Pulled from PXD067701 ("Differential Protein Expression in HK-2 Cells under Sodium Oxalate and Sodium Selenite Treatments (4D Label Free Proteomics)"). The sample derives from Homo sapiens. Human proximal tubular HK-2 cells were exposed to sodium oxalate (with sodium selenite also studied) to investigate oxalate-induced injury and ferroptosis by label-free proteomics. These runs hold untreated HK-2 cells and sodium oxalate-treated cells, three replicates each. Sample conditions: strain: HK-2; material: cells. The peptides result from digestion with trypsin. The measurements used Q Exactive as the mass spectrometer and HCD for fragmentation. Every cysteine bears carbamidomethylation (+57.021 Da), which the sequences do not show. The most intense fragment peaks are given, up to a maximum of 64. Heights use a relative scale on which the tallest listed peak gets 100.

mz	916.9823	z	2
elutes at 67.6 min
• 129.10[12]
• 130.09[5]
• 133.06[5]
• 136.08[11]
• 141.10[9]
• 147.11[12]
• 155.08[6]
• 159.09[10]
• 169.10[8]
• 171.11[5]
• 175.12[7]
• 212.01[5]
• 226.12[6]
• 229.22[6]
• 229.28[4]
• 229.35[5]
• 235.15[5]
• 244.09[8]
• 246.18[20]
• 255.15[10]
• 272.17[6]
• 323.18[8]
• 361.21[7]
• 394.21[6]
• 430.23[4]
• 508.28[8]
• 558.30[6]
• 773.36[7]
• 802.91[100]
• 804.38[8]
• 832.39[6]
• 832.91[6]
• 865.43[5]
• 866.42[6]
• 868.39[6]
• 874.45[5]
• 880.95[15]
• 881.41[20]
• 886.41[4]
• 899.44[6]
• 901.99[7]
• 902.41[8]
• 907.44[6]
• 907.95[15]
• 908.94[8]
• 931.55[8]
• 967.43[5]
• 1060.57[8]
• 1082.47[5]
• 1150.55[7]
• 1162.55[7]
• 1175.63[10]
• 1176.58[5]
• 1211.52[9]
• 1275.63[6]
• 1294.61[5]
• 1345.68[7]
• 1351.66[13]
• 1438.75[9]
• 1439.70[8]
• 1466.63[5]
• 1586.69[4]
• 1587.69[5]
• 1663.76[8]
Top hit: LDSWRDEFLIQASPR (confidence 0.99)
Modifications: none
Theoretical neutral mass: 1831.9217 Da
Error: +15.5 ppm
Intensity explained: 34%
Bonds covered: 7 of 14
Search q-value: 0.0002
Source protein: Ras-related protein Rab-7a (RAB7A, P51149)
Location: 99-113
Protein's organism: Homo sapiens
Cleavage: one end was not made by the enzyme
Stretches of unproven order: L1-D2, S3-D6, F8-L9, Q11-S13
Peak identities: immonium W = 159.09; y1 = 175.12; y2-NH3 = 255.15; y2 = 272.17; y5 = 558.30; b6 = 773.36; y13^2+ = 802.91; b7 = 902.41; prec-H2O^2+ = 907.95; y8 = 931.55; y9 = 1060.57; b9 = 1162.55; b10 = 1275.63